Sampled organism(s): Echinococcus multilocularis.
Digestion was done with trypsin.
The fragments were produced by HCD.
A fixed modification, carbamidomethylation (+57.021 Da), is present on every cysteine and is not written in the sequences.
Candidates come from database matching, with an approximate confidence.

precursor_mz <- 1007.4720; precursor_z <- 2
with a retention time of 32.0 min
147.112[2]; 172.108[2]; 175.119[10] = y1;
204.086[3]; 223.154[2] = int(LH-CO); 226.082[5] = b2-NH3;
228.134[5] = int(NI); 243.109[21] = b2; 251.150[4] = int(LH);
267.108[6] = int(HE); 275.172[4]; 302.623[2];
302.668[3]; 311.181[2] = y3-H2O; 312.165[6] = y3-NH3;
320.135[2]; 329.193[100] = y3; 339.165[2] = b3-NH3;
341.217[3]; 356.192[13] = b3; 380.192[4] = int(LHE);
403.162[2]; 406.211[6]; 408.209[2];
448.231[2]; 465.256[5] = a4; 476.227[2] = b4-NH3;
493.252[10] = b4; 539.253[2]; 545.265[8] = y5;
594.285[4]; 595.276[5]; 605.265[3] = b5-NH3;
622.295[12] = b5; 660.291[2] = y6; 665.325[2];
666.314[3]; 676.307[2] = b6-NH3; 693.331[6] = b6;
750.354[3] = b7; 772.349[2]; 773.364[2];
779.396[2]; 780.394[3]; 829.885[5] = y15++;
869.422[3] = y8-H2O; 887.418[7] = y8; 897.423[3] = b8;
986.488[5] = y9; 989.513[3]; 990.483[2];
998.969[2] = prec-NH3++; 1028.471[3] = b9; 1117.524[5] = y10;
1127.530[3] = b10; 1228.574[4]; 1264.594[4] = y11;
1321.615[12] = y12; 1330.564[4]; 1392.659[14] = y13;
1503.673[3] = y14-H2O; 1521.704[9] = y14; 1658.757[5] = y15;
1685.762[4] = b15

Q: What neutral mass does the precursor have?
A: Multiplying (m/z − 1.00728) by 2 gives a neutral mass of 2012.929 Da.

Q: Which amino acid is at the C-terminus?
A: Arginine (R).

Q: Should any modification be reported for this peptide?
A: Modifications to report: none.

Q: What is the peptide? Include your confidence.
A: NQLHEAGFMVNIDTDPGR (prob. 0.99)

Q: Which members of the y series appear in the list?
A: y1, y3, y5, y6, y8, y9, y10, y11, y12, y13, y14 and y15.

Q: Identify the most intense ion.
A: m/z 329.193, ion y3, the last 3 residues (PGR), charge 1+.